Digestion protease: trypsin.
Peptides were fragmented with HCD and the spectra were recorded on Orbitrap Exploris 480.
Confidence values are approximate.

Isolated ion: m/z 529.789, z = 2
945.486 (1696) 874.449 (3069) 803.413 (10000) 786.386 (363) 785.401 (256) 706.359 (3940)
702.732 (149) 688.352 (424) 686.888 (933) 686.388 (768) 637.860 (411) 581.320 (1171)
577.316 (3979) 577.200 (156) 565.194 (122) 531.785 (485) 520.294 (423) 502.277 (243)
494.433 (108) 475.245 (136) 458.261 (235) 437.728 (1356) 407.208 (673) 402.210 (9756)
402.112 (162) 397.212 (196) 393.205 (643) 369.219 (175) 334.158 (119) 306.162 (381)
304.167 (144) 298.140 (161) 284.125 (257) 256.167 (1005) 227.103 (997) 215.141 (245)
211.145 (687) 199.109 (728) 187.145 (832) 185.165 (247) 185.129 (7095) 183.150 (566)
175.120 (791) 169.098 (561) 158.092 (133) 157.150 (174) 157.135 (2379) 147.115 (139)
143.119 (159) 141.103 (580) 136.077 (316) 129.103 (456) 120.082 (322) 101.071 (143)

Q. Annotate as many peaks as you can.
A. y1 +R 175.12 | y2 +M 306.16 | y3 +T 407.21 | y4 +L 520.29 | y5 +G 577.32 | y6 +E 706.36 | y7 +P 803.41 | y7(2+) 402.21 | y8 +A 874.45 | y8(2+) 437.73 | y9 +A 945.49 | b2 +LA 185.13 | b3 +A 256.17 | y1-NH3 158.09 | y6-H2O 688.35 | y7-H2O 785.40 | y7-NH3 786.39 | y7-H2O(2+) 393.21 | a2 157.14 | internal AP-CO 141.10 | internal AP 169.10 | internal LT-CO 187.15 | internal PE-CO 199.11 | internal LT 215.14 | internal PE 227.10 | internal PEG 284.13 | internal APE 298.14 | internal PEGL 397.21

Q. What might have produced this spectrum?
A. LAAPEGLTMR (firm)

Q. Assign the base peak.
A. m/z 803.413 represents y7, namely the last 7 residues (PEGLTMR), charge 1+.

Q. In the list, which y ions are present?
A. y1, y2, y3, y4, y5, y6, y7, y8 and y9.